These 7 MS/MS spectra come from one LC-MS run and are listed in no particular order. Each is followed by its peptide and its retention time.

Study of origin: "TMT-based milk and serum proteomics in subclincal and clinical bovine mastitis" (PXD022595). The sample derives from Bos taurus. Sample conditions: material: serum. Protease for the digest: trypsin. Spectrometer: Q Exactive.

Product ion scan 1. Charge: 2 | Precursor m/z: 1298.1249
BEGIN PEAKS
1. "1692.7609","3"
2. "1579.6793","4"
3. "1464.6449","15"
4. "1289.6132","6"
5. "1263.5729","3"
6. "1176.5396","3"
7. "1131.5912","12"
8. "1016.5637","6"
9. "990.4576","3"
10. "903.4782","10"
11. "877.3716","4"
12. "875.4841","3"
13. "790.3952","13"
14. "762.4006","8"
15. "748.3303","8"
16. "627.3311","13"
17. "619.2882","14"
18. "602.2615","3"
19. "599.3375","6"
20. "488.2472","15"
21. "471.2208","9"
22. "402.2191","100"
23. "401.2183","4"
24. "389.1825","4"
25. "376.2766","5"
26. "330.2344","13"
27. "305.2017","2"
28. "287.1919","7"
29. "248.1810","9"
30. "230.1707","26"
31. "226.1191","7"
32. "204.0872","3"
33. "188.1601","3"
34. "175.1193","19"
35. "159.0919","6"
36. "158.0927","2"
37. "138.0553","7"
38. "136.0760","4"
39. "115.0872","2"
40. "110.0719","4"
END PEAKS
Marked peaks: y(1) 175.1193, y(4) 488.2472, y(5) 619.2882, y(6) 748.3303, y(7) 877.3716, y(8) 990.4576, y(9) 1176.5396, y(10) 1263.5729, y(12) 1464.6449, y(13) 1579.6793, y(14) 1692.7609, b(1) 287.1919, b(2) 402.2191, b(4) 627.3311, b(5) 790.3952, b(6) 903.4782, b(7) 1016.5637, b(8) 1131.5912, y(1)-17 158.0927, y(4)-17 471.2208, y(5)-17 602.2615, a(4) 599.3375, a(5) 762.4006, a(6) 875.4841, p-17(2+) 1289.6132, PQ internal 226.1191, PQY internal 389.1825, imm Y 136.0760, imm W 159.0919, whole tag 230.1707
Candidate: (+229.16)-GDPQYLLDSNSWIEEMPSER
Chance of being right: 99%
Recorded at 99.9 min

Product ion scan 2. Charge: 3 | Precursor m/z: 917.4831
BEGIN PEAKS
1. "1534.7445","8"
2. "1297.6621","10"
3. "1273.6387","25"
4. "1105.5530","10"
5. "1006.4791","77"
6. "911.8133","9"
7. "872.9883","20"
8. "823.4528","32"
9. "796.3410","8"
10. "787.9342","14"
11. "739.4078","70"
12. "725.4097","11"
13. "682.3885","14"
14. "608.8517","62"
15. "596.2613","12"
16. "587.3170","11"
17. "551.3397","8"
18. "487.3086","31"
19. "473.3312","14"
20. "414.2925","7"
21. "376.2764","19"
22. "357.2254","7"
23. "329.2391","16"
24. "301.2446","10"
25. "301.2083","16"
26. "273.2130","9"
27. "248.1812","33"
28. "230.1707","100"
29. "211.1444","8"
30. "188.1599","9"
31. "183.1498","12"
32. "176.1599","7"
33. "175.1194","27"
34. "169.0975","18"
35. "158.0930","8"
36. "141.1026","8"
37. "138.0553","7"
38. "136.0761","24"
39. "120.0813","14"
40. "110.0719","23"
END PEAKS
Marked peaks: y(1) 175.1194, y(4) 596.2613, y(6) 796.3410, y(8) 1006.4791, y(9) 1105.5530, y(11) 1273.6387, y(13) 1534.7445, b(1) 301.2083, b(2) 414.2925, b(5)(2+) 487.3086, b(6)(2+) 551.3397, b(7)(2+) 608.8517, b(8)(2+) 682.3885, b(9)(2+) 739.4078, b(10)(2+) 787.9342, b(11)(2+) 823.4528, b(12)(2+) 872.9883, y(1)-17 158.0930, a(1) 273.2130, a(3) 473.3312, p-17(3+) 911.8133, PA-28 internal 141.1026, PA internal 169.0975, PL-28 internal 183.1498, PL internal 211.1444, imm F 120.0813, whole tag 230.1707
Candidate: (+229.16)-ALSK(+229.16)DQDFNPAVPLAENFC(+57.02)R
Chance of being right: 99%
Recorded at 87.2 min

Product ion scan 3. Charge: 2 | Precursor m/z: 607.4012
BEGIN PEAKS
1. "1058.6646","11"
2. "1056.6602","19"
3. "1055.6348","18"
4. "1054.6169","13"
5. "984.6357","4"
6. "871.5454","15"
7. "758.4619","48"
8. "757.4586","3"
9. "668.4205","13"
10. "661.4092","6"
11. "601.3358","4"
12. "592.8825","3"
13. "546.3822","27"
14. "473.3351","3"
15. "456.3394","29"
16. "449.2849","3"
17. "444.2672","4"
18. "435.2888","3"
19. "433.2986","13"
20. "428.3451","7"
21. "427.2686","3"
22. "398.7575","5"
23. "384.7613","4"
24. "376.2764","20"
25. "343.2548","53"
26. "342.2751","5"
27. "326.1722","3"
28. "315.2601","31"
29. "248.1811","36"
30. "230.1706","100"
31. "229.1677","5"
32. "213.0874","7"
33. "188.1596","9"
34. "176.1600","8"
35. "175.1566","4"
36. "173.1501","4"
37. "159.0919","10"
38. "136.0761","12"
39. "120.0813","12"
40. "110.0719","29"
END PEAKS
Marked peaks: y(1) 376.2764, y(3) 546.3822, y(4) 661.4092, y(5) 758.4619, y(6) 871.5454, b(1) 343.2548, b(2) 456.3394, b(4) 668.4205, y(6)-18(2+) 427.2686, a(1) 315.2601, a(2) 428.3451, PD internal 213.0874, IPD internal 326.1722, whole tag 230.1706
Candidate: (+229.16)-LIPDAVK(+229.16)
Chance of being right: 95%
Recorded at 85.3 min

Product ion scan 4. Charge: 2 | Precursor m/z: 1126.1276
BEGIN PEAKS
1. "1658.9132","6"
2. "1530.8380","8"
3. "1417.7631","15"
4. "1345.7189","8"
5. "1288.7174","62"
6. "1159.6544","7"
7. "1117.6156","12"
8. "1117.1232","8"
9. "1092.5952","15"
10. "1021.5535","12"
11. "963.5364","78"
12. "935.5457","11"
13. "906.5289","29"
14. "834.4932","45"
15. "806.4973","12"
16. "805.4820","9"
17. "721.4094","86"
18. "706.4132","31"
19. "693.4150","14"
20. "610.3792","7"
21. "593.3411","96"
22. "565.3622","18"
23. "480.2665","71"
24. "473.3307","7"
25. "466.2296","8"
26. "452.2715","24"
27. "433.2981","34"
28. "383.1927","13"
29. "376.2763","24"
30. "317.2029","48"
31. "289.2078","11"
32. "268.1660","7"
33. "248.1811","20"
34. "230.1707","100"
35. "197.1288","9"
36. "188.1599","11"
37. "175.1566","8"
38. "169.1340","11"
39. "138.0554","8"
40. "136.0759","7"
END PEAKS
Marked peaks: y(1) 376.2763, y(2) 433.2981, y(4) 706.4132, y(5) 805.4820, y(6) 906.5289, y(7) 1021.5535, y(8) 1092.5952, y(10) 1288.7174, y(11) 1417.7631, y(12) 1530.8380, b(1) 317.2029, b(2) 480.2665, b(4) 721.4094, b(5) 834.4932, b(6) 963.5364, b(8) 1159.6544, b(10) 1345.7189, b(13) 1658.9132, a(1) 289.2078, a(2) 452.2715, a(4) 693.4150, a(5) 806.4973, a(6) 935.5457, p-18(2+) 1117.1232, p-17(2+) 1117.6156, PV-28 internal 169.1340, PV internal 197.1288, PVA internal 268.1660, PVAD internal 383.1927, imm Y 136.0759, whole tag 230.1707
Candidate: (+229.16)-SYIQLEPVADTVIC(+57.02)GK(+229.16)
Chance of being right: 99%
Recorded at 93.6 min

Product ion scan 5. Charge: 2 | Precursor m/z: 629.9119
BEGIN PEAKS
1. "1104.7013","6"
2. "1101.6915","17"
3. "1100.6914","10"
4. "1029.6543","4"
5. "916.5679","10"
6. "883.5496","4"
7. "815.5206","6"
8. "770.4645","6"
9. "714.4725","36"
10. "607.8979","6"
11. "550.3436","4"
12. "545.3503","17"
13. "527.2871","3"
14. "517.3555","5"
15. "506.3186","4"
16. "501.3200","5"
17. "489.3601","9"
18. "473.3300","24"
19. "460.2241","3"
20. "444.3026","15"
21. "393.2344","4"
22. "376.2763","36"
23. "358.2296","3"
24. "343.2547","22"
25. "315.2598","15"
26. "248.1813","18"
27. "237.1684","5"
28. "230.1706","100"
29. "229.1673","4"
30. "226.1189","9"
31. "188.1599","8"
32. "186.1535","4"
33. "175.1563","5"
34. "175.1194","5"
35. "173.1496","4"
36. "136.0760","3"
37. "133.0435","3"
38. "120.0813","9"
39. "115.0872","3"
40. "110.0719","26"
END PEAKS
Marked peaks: y(1) 376.2763, y(2) 489.3601, y(4) 714.4725, y(5) 815.5206, y(6) 916.5679, b(1) 343.2547, b(2) 444.3026, b(3) 545.3503, b(5) 770.4645, b(6) 883.5496, a(1) 315.2598, a(3) 517.3555, whole tag 230.1706
Candidate: (+229.16)-LTTPQIK(+229.16)
Chance of being right: 98%
Recorded at 68.8 min

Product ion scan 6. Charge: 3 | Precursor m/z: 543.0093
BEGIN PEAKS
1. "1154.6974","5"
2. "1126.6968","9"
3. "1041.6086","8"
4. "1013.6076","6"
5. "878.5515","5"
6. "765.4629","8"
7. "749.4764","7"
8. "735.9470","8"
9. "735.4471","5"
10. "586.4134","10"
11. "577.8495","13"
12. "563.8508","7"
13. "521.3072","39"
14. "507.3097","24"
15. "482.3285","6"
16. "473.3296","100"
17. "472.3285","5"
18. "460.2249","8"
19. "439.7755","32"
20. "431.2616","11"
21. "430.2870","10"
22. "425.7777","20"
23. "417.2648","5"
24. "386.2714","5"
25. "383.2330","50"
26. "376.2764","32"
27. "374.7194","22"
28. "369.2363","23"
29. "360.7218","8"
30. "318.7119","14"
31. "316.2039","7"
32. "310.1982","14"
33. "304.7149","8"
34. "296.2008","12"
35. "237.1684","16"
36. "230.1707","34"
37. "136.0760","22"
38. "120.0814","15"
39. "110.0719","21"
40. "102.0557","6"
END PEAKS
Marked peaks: y(1) 376.2764, y(2) 473.3296, y(2)(2+) 237.1684, y(3) 586.4134, y(4) 749.4764, b(1) 386.2714, b(3)(2+) 318.7119, b(4) 765.4629, b(4)(2+) 383.2330, b(5) 878.5515, b(5)(2+) 439.7755, b(6) 1041.6086, b(6)(2+) 521.3072, b(7) 1154.6974, b(7)(2+) 577.8495, b(2)-17 482.3285, b(3)-17(2+) 310.1982, b(4)-17(2+) 374.7194, b(5)-17(2+) 431.2616, a(6) 1013.6076, a(7) 1126.6968, imm E 102.0557, imm H 110.0719, imm Y 136.0760, whole tag 230.1707
Candidate: (+229.16)-RIHELYLPK(+229.16)
Chance of being right: 99%
Recorded at 74.5 min

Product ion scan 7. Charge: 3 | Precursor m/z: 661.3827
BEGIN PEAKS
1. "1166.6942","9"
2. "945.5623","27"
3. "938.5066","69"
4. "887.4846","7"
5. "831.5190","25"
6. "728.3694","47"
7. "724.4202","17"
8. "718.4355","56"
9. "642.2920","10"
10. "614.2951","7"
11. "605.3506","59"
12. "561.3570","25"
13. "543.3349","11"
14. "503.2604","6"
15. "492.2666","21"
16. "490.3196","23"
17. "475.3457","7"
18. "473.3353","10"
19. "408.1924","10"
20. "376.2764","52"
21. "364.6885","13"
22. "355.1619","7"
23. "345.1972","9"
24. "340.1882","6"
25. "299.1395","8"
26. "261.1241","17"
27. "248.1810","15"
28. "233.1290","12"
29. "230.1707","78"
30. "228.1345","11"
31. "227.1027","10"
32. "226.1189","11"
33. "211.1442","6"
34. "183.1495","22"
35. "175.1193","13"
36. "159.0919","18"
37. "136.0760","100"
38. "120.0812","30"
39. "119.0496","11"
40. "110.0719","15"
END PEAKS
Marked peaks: y(1) 175.1193, y(4) 503.2604, y(6) 728.3694, y(6)(2+) 364.6885, y(8) 938.5066, b(1) 345.1972, b(2) 492.2666, b(3) 605.3506, b(4) 718.4355, b(5) 831.5190, b(6) 945.5623, y(5)-17 614.2951, PI-28 internal 183.1495, PI internal 211.1442, PQ internal 226.1189, LN internal 228.1345, PQE internal 355.1619, imm F 120.0812, whole tag 230.1707
Candidate: (+229.16)-DFILLNVPIPQEQAR
Chance of being right: 99%
Recorded at 101.9 min